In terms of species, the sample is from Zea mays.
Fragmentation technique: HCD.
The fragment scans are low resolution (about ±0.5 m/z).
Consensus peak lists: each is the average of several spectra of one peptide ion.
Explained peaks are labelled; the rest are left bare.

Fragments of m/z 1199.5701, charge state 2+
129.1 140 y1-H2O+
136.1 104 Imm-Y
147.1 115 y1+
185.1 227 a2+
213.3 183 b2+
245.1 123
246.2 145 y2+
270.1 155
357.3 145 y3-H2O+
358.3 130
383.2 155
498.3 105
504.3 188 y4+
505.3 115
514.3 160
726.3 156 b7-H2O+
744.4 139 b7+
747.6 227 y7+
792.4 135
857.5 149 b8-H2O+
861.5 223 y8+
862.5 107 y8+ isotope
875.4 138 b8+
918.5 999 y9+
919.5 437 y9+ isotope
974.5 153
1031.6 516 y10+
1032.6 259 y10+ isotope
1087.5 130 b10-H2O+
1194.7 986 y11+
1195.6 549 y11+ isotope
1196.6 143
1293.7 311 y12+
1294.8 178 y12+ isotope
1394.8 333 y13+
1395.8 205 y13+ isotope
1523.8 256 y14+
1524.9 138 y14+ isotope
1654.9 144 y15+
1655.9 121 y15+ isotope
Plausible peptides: {"VIGTEDEMETVYLGNGSVEEVK": 0.99}
Modifications: none
Theoretical neutral mass: 2397.1257 Da
Bond coverage: 13 of 21